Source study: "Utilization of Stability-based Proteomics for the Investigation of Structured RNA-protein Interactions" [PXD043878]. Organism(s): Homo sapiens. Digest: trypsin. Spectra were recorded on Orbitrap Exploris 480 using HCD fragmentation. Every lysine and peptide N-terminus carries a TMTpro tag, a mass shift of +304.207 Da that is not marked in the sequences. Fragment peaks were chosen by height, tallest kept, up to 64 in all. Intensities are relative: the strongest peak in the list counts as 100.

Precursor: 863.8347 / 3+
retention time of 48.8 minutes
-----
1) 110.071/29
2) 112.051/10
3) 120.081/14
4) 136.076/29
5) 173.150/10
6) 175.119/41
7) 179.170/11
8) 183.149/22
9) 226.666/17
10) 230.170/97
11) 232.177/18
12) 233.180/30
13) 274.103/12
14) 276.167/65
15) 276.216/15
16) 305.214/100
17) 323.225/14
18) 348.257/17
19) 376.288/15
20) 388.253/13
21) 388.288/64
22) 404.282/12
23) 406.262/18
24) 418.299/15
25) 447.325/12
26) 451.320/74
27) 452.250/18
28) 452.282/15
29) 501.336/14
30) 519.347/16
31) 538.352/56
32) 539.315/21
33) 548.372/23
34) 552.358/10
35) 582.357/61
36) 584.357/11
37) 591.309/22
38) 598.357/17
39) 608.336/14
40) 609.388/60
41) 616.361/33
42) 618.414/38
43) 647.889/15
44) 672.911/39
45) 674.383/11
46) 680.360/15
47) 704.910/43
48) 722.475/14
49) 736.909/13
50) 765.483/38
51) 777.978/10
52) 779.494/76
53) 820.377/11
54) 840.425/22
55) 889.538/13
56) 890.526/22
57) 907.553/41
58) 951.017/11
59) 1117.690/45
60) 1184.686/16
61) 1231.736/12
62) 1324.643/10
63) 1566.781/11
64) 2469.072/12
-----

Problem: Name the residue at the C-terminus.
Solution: Lysine (K).

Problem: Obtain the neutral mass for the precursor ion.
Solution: 2588.482 Da. Working: subtract the proton mass 1.00728 from the m/z, then multiply by 3.

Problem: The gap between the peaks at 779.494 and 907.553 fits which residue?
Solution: gap=128.059; residue=glutamine (Q); residue mass=128.059

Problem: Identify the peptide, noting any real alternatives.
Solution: M(ox)LDM(ox)KVNPIQGLASK (99%)

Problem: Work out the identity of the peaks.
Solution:
451.320  y(1)
538.352  y(2)
609.388  y(3)
722.475  y(4)
779.494  y(5)
907.553  y(6)
1117.690  y(8)
1231.736  y(9)
452.250  b(1)
680.360  b(3)
736.909  b(7)++
889.538  y(6)-H2O
890.526  y(6)-NH3
501.336  b(2)-CH4SO
616.361  b(3)-CH4SO
305.214  cleaved tag

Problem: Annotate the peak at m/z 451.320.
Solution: The identity of the m/z 451.320 peak is y(1): the last residue (K), charge 1+.

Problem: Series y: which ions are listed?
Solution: y1, y2, y3, y4, y5, y6, y8 and y9.

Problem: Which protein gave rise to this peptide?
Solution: Cytochrome c oxidase subunit 4 isoform 1, mitochondrial (COX4I1, P13073), residues 145 to 159.